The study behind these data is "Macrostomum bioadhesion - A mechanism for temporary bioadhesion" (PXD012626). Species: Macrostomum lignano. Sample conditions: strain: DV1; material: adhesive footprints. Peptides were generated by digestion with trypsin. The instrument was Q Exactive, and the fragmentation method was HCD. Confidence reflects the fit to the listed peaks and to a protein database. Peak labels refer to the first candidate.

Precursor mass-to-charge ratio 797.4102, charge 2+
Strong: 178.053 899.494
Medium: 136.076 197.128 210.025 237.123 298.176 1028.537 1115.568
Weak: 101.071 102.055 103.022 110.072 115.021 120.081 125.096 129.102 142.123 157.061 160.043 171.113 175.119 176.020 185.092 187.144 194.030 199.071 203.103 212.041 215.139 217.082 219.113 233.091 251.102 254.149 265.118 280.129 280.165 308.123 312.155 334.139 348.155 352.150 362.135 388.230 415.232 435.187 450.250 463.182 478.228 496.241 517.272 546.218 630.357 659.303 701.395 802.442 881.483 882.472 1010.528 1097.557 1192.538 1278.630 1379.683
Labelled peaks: 102.06 E immonium | 136.08 Y immonium | 175.12 y1 | 185.09 TT-H2O internal | 187.14 a2 | 197.13 b2-H2O | 199.07 SE-H2O internal | 203.10 TT internal | 215.14 b2 | 217.08 SE internal | 233.09 YS-H2O internal | 237.12 TY-CO internal | 251.10 YS internal | 265.12 TY internal | 298.18 b3-H2O | 334.14 TYS-H2O internal | 352.15 TYS internal | 388.23 y3 | 450.25 y8²⁺ | 517.27 y4 | 630.36 y5 | 701.40 y6 | 802.44 y7 | 881.48 y8-H2O | 882.47 y8-NH3 | 899.49 y8 | 1010.53 y9-H2O | 1028.54 y9 | 1097.56 y10-H2O | 1115.57 y10 | 1278.63 y11 | 1379.68 y12
Proposed sequence: LTTYSEPTALENVR [0.99]
Modifications: none; Intensity explained: 61%; Bonds covered: 11 of 13